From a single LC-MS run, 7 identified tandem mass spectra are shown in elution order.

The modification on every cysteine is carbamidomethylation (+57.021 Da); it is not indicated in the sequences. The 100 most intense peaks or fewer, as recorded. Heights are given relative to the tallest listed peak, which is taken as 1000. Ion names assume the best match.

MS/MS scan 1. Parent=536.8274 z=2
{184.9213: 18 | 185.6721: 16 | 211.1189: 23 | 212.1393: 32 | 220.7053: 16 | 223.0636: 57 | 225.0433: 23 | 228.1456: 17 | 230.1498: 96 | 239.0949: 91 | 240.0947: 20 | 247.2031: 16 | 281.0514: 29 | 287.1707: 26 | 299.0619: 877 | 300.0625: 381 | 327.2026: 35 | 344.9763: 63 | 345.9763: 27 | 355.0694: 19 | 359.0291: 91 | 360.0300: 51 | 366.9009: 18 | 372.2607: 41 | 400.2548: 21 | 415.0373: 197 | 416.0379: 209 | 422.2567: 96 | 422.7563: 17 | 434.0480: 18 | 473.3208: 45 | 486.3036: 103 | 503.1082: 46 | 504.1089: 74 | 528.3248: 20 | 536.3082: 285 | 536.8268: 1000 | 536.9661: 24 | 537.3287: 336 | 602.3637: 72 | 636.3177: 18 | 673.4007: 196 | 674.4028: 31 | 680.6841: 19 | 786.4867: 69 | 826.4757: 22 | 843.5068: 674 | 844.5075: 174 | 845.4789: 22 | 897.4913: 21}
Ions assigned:
473.3208 → y4
602.3637 → y5 +E
673.4007 → y6 +A
786.4867 → y7 +I
843.5068 → y8 +G
422.2567 → y8++
486.3036 → y9++ +K
230.1498 → b2 +TK
287.1707 → b3 +G
400.2548 → b4 +I
228.1456 → y2-H2O
826.4757 → y8-NH3
212.1393 → b2-H2O
372.2607 → a4
536.8268 → p++
422.7563 → y8++ isotope
537.3287 → p++ isotope
674.4028 → y6 isotope
844.5075 → y8 isotope
What it could be:
  TKGIAEKVAR (0.99)
Chemical formula: C46H85N15O14
Cleavages seen: 6 of 9
Organism: Chaetomium thermophilum
Neutral mass: 1071.640 Da
Stretches of unproven order: K7-R10

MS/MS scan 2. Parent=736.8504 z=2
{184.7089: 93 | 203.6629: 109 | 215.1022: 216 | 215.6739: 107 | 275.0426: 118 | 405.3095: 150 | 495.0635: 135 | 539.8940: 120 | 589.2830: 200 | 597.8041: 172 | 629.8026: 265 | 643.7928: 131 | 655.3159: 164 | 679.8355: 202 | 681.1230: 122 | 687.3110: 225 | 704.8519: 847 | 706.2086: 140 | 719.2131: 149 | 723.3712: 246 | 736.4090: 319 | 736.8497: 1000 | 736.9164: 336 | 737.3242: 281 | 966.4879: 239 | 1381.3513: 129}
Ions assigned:
723.3712 → y6
966.4879 → y8 +DK
629.8026 → y10++ +YE
687.3110 → y11++ +D
215.1022 → b2 +VD
597.8041 → y10-CH4SO++
655.3159 → y11-CH4SO++
704.8519 → p-CH4SO++
736.8497 → p++
What it could be:
  VDYEDKTQM(ox)TVK (0.90)
Chemical formula: C62H101N15O24S
Cleavages seen: 4 of 11
Organism: Chaetomium thermophilum
Neutral mass: 1471.686 Da
Stretches of unproven order: Y3-E4, D5-K6, T7-K12

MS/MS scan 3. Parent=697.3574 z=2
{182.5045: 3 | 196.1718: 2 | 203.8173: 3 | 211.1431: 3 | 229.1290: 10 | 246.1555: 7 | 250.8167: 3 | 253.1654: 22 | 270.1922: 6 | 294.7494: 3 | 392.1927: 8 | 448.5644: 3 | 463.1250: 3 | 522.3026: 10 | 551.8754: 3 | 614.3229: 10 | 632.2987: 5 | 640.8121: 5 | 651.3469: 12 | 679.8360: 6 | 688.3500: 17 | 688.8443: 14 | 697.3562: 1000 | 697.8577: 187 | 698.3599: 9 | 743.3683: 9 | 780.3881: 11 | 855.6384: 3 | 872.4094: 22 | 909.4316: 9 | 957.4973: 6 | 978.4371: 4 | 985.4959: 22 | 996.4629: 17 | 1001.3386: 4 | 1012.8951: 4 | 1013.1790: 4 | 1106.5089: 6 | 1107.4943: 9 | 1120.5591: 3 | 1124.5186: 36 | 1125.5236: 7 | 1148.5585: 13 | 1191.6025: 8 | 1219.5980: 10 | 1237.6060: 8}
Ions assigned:
246.1555 → y2 +AR
522.3026 → y4 +LY
651.3469 → y5 +E
780.3881 → y6 +E
909.4316 → y7 +E
996.4629 → y8 +S
1124.5186 → y9 +Q
640.8121 → y10++ +R
270.1922 → b2 +LR
614.3229 → b5 +QSE
743.3683 → b6 +E
872.4094 → b7 +E
985.4959 → b8 +L
1148.5585 → b9 +Y
1219.5980 → b10 +A
229.1290 → y2-NH3
392.1927 → y3-NH3
1106.5089 → y9-H2O
1107.4943 → y9-NH3
632.2987 → y10-NH3++
253.1654 → b2-NH3
957.4973 → a8
1120.5591 → a9
1191.6025 → a10
688.3500 → p-H2O++
697.3562 → p++
697.8577 → p++ isotope
698.3599 → p++ 2nd isotope
1125.5236 → y9 isotope
What it could be:
  LRQSEEELYAR (0.99)
Chemical formula: C59H96N18O21
Cleavages seen: 10 of 10
Organism: Chaetomium thermophilum
Neutral mass: 1392.700 Da
Stretches of unproven order: none

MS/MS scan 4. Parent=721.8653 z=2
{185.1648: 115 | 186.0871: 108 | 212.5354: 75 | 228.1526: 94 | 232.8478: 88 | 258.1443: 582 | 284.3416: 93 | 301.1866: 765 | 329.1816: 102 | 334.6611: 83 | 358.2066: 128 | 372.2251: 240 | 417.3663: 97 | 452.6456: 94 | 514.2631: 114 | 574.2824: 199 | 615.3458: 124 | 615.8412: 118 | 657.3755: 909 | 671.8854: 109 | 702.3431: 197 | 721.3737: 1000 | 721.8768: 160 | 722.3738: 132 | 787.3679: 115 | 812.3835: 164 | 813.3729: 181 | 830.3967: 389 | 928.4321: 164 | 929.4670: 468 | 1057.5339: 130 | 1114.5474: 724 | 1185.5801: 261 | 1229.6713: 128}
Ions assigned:
301.1866 → y3 +PGK
372.2251 → y4 +A
574.2824 → y6 +SD
702.3431 → y7 +Q
830.3967 → y8 +Q
929.4670 → y9 +V
1057.5339 → y10 +Q
1114.5474 → y11 +G
1185.5801 → y12 +A
258.1443 → b3 +SGL
329.1816 → b4 +A
514.2631 → b6 +GQ
812.3835 → y8-H2O
813.3729 → y8-NH3
186.0871 → int(GQ)
What it could be:
  SGLAGQVQQSDAPGK (0.99)
Chemical formula: C59H99N19O23
Cleavages seen: 9 of 14
Organism: Chaetomium thermophilum
Neutral mass: 1441.716 Da
Stretches of unproven order: S1-L3, S10-D11, P13-K15

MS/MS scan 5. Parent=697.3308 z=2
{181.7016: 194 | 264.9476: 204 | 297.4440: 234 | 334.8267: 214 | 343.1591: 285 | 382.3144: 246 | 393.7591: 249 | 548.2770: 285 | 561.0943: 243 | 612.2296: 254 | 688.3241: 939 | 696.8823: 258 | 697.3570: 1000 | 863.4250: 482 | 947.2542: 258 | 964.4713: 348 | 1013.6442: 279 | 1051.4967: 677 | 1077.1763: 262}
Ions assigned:
548.2770 → y5
863.4250 → y8 +SDI
964.4713 → y9 +T
1051.4967 → y10 +S
343.1591 → b3 +QDV
688.3241 → p-H2O++
What it could be:
  QDVSTSDIASQSR (0.90)
Chemical formula: C54H92N18O25
Cleavages seen: 4 of 12
Organism: Chaetomium thermophilum
Neutral mass: 1392.647 Da
Stretches of unproven order: Q1-V3, S6-I8, A9-R13

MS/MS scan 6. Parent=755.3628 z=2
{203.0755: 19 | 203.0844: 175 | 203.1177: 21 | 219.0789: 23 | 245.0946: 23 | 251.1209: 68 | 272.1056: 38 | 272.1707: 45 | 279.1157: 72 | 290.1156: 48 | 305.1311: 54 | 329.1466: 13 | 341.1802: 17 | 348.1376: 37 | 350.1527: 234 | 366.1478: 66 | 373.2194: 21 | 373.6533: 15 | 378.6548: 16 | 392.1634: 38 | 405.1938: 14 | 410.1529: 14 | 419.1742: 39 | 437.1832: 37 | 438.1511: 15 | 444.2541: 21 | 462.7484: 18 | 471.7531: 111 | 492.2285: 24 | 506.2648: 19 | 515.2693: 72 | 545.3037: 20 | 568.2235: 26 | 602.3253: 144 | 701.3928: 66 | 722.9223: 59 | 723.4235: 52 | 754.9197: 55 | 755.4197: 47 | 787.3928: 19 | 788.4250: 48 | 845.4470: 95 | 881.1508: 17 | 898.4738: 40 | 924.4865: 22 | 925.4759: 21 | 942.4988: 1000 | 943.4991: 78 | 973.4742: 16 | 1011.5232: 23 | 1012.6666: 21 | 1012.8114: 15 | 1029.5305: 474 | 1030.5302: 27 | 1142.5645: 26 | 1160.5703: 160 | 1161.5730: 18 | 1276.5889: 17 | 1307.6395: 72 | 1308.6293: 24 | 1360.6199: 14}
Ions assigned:
272.1707 → y2 +PR
373.2194 → y3 +T
444.2541 → y4 +A
545.3037 → y5 +T
602.3253 → y6 +G
701.3928 → y7 +V
788.4250 → y8 +S
845.4470 → y9 +G
942.4988 → y10 +P
471.7531 → y10++
1029.5305 → y11 +S
515.2693 → y11++
1160.5703 → y12 +M
1307.6395 → y13 +F
203.0844 → b2 +AM
350.1527 → b3 +F
568.2235 → b5 +MS
924.4865 → y10-H2O
925.4759 → y10-NH3
462.7484 → y10-H2O++
1011.5232 → y11-H2O
506.2648 → y11-H2O++
1142.5645 → y12-H2O
219.0789 → int(MS)
251.1209 → int(MF-CO)
279.1157 → int(MF)
329.1466 → int(SPGS)
341.1802 → int(PGSV)
348.1376 → int(FMS-H2O)
366.1478 → int(FMS)
410.1529 → int(MFM)
943.4991 → y10 isotope
1030.5302 → y11 isotope
1161.5730 → y12 isotope
What it could be:
  AMFMSPGSVGTATPR (0.99)
Chemical formula: C64H104N18O20S2
Cleavages seen: 12 of 14
Organism: Chaetomium thermophilum
Neutral mass: 1508.711 Da
Stretches of unproven order: A1-M2, P14-R15

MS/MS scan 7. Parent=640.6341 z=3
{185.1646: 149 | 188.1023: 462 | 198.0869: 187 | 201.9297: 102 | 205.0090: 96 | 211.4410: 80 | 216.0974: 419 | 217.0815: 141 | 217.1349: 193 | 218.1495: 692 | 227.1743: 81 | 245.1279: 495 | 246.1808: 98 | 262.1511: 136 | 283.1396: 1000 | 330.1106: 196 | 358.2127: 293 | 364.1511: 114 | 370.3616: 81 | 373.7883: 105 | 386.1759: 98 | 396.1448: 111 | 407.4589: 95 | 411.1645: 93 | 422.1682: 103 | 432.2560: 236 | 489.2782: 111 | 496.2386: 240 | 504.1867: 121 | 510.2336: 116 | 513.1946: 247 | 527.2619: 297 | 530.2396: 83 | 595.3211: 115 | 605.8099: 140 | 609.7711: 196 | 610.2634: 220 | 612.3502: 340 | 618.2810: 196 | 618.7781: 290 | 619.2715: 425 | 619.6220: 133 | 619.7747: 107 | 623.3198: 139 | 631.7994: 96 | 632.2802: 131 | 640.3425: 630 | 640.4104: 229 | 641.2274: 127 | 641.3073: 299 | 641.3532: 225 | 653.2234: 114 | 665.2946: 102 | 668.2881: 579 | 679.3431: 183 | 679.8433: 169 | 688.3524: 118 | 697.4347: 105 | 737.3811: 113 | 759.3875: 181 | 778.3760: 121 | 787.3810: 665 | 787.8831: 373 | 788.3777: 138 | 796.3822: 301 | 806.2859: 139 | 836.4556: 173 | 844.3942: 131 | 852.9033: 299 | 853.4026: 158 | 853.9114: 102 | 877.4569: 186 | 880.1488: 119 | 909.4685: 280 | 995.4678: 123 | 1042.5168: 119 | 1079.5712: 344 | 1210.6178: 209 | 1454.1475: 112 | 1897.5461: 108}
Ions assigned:
218.1495 → y2 +AK
496.2386 → y4 +YD
668.2881 → y6 +GD
796.3822 → y7 +K
909.4685 → y8 +I
1079.5712 → y10 +GL
1210.6178 → y11 +M
605.8099 → y11++
679.3431 → y12++ +F
787.3810 → y14++ +SE
852.9033 → y15++ +M
216.0974 → b2 +NT
778.3760 → y7-H2O
844.3942 → y15-NH3++
198.0869 → b2-H2O
330.1106 → b3-NH3
188.1023 → a2
364.1511 → int(SEF)
679.8433 → y12++ isotope
787.8831 → y14++ isotope
788.3777 → y14++ 2nd isotope
853.4026 → y15++ isotope
853.9114 → y15++ 2nd isotope
What it could be:
  NTMSEFMGLIKGDYDAK (0.99)
Chemical formula: C83H130N20O28S2
Cleavages seen: 10 of 16
Organism: Chaetomium thermophilum
Neutral mass: 1918.880 Da
Stretches of unproven order: N1-T2, S4-E5, G8-L9, G12-D13, Y14-D15, A16-K17
Probably co-isolated: RFPIFTDPWAPEDVTK, charge 3, m/z 640.33; its peaks: y6 688.3524, y7 759.3875, b7 877.4569, y9 1042.5168

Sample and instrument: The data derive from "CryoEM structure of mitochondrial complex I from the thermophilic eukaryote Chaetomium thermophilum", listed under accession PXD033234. The specimen is from Thermochaetoides thermophila. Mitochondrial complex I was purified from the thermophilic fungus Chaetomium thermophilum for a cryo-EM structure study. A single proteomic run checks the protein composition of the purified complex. Purified complex I reduced with TCEP, alkylated with IAA, digested on S-Trap, C18 desalted; nanoLC on 50 cm C18 column, 45 min gradient, Orbitrap Fusion Lumos data-dependent HCD. Recorded for this sample: material: purified mitochondrial complex I. Enzyme used for proteolysis: trypsin. How were the spectra acquired? On Orbitrap Fusion Lumos, using HCD.